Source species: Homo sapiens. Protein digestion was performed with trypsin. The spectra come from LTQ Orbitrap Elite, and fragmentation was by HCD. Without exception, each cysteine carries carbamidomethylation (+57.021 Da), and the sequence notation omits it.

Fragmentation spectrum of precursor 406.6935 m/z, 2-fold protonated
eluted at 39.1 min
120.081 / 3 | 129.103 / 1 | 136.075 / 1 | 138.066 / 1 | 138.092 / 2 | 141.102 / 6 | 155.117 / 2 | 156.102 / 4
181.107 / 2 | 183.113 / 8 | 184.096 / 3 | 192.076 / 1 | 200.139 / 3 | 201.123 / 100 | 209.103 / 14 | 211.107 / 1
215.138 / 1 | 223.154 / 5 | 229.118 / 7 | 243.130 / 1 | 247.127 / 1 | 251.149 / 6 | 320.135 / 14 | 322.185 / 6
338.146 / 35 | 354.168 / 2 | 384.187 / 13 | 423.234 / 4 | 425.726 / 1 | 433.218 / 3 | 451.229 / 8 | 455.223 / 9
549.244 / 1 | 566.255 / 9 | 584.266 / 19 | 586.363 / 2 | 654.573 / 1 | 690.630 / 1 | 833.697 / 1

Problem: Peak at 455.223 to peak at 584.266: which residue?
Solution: Peak-to-peak difference 129.043; matches glutamate (E), residue mass 129.043.

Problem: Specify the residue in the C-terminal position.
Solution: The residue is aspartate (D).

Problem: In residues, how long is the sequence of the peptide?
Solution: 7 residues.

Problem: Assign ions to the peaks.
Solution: a2 = 201.123, internal EAH = 338.146, y5 = 584.266, internal AH = 209.103, internal EAH-18 = 320.135, y3 = 384.187, y4 = 455.223, b5 = 566.255, internal LEAH = 451.229, b2 = 229.118, internal HI = 251.149, internal AHI = 322.185, internal HI-28 = 223.154, internal AH-28 = 181.107, y2 = 247.127, b2-18 = 211.107

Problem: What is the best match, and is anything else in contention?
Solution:
- DLEAHID | very likely, 95%

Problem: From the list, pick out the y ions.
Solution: y2, y3, y4 and y5.